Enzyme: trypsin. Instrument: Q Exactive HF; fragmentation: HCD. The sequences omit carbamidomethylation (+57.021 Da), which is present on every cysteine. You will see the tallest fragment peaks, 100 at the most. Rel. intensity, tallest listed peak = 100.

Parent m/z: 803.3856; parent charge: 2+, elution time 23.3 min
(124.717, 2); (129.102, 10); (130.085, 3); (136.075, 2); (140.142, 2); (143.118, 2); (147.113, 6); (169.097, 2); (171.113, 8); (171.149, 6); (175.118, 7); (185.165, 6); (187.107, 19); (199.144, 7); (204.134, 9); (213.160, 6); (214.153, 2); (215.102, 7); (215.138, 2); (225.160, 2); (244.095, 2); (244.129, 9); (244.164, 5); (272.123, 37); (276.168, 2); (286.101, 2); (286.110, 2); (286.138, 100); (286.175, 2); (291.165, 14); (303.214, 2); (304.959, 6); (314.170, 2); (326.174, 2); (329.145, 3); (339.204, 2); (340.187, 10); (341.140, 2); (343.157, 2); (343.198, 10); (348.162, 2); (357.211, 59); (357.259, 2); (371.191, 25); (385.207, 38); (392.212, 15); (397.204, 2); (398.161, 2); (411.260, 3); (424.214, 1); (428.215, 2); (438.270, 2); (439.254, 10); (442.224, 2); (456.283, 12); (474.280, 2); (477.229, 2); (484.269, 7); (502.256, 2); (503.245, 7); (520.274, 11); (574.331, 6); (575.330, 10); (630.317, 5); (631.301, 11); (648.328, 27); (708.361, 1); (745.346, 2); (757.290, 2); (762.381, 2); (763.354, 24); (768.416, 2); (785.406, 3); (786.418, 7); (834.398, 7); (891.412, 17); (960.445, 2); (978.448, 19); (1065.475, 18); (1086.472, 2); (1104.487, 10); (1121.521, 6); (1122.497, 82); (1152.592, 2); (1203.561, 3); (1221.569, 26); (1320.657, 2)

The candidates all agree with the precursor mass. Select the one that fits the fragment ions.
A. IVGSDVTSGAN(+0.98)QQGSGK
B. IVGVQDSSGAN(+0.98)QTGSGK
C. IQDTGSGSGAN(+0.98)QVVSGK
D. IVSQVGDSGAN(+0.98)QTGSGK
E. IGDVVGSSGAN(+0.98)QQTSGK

E; IGDVVGSSGAN(+0.98)QQTSGK.

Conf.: 0.99
Annotated peaks: 129.102 y1-H2O+ | 130.085 y1-NH3+ | 143.118 a2+ | 147.113 y1+ | 171.113 b2+ | 171.149 int(VV-CO) | 187.107 y2-NH3+ | 199.144 int(VV) | 204.134 y2+ | 215.102 int(DV) | 244.129 int(VGS) | 272.123 int(GDV) | 286.138 b3+ | 291.165 y3+ | 314.170 int(DVV) | 343.198 int(VVGS) | 357.211 a4+ | 371.191 int(GDVV) | 385.207 b4+ | 392.212 y4+ | 456.283 a5+ | 484.269 b5+ | 502.256 y5-H2O+ | 503.245 y5-NH3+ | 520.274 y5+ | 630.317 y6-H2O+ | 631.301 y6-NH3+ | 648.328 y6+ | 745.346 y7-H2O+ | 763.354 y7+ | 834.398 y8+ | 891.412 y9+ | 960.445 y10-H2O+ | 978.448 y10+ | 1065.475 y11+ | 1104.487 y12-H2O+ | 1122.497 y12+ | 1203.561 y13-H2O+ | 1221.569 y13+